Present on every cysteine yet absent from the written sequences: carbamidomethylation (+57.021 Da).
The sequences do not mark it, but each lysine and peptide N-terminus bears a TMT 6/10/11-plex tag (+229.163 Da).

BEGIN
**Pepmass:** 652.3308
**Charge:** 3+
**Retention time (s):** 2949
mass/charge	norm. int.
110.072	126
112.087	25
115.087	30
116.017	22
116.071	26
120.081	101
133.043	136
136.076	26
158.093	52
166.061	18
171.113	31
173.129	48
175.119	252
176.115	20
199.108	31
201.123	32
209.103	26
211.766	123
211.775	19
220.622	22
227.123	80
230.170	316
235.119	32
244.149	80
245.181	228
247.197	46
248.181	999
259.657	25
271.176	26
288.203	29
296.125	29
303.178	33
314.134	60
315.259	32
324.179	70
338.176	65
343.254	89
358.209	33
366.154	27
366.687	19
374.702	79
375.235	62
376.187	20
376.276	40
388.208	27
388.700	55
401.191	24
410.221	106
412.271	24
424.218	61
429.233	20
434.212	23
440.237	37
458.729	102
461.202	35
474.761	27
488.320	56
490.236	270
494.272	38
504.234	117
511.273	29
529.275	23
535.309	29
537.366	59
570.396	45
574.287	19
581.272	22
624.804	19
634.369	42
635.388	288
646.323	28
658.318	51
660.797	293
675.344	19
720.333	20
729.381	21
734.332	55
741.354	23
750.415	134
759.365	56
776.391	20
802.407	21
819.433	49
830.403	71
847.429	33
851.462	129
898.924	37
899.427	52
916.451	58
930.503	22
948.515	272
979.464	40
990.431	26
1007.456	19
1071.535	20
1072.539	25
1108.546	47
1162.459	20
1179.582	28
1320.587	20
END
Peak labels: [(112.087, "imm. R-NH3"), (120.081, "imm. F"), (133.043, "imm. C(cam)"), (158.093, "y(1)-NH3"), (175.119, "y(1)"), (230.170, "cleaved tag"), (271.176, "y(2)-NH3"), (288.203, "y(2)"), (296.125, "PTD-H2O internal"), (314.134, "PTD internal"), (338.176, "b(3)^2+"), (358.209, "y(3)-NH3"), (375.235, "y(3)"), (376.187, "DFL internal"), (388.700, "b(4)^2+"), (424.218, "b(5)^2+"), (461.202, "PTDF internal"), (474.761, "y(8)^2+"), (488.320, "y(4)"), (504.234, "b(6)^2+"), (529.275, "b(2)-NH3"), (574.287, "PTDFL internal"), (635.388, "y(5)"), (646.323, "p-H2O^3+"), (658.318, "b(3)-NH3"), (660.797, "b(9)^2+"), (675.344, "b(3)"), (734.332, "b(10)^2+"), (750.415, "y(6)"), (759.365, "b(4)-NH3"), (776.391, "b(4)"), (819.433, "a(5)"), (830.403, "b(5)-NH3"), (847.429, "b(5)"), (851.462, "y(7)"), (930.503, "y(8)-H2O"), (948.515, "y(8)"), (979.464, "a(6)"), (990.431, "b(6)-NH3"), (1007.456, "b(6)"), (1108.546, "y(9)"), (1179.582, "y(10)"), (1320.587, "b(9)")]
Candidate peptides:
- RCETACPTDFLSIR, probability 99%
Monoisotopic mass: 1953.9604 Da | Error: +5.2 ppm | Matched intensity: 47% | Backbone bonds with an ion: 11 of 13 | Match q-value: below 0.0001 | From protein: Photosystem I iron-sulfur center (psaC, Q31QV2) | Location: 53-66 | Species: Synechococcus elongatus
Further peaks fit a co-eluting peptide: IPCEINDNPHLAGTLSMAHAGR/4 at m/z 651.58, with y(3) 303.178, y(4) 440.237, y(5) 511.273, b(4) 729.381, b(7) 1071.535

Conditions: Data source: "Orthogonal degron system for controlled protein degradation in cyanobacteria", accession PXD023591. The sample was taken from Synechococcus elongatus PCC 7942 = FACHB-805. Experimental condition: strain: PCC 7942; method: TMT labelling, nanoLC-MS/MS Q Exactive HF-X, HCD DDA; mixed conditions: uninduced, 2 h induced, 4 h induced degron system (3 replicates each). Protease used: trypsin.